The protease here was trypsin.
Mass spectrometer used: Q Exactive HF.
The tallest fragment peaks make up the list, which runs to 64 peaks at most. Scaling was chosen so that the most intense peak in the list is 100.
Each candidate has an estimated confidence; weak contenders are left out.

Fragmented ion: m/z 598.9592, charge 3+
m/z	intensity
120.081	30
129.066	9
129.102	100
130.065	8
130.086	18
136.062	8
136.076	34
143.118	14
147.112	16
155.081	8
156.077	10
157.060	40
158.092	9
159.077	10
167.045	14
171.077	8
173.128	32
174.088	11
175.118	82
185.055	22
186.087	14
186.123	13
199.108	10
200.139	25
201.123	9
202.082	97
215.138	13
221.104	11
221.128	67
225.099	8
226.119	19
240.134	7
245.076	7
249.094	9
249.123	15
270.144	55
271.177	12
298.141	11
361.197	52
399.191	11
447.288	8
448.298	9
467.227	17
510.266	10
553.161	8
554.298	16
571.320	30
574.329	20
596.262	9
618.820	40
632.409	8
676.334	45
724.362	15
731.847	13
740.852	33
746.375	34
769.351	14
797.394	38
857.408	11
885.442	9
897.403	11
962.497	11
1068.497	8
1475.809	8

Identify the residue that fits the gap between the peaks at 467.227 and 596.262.
The two peaks differ by 129.035; this matches glutamate (E), residue mass 129.043.

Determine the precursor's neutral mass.
Neutral mass = 3 × (m/z − 1.00728) = 1793.856 Da.

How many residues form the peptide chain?
Length: 14 residues.

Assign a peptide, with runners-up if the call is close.
SNLEDEQVRKEYER, probability 99%

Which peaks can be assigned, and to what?
mz,ion
136.076,immonium Y
158.092,y1-NH3
174.088,a2
175.118,y1
185.055,b2-NH3
202.082,b2
298.141,b3-NH3
467.227,y3
554.298,y8^2
596.262,y4
618.820,y9^2
676.334,y10^2
724.362,y5
731.847,y11-H2O^2
740.852,y11^2
797.394,y12^2
897.403,b8-H2O
962.497,y7-NH3

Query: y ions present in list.
y1, y3, y4, y5, y8, y9, y10, y11 and y12.

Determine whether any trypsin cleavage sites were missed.
Yes: after R9 and K10 (2 in all).

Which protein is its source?
Hydroxyneurosporene synthase (CrtC) family protein (AnigIFM63604_008827, A0A3F3RBW8, Aspergillus niger), residues 225 to 238; it is shared, with other genes numbering 2.

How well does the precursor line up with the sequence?
The calculated m/z is 598.9587, so the error is +0.8 ppm.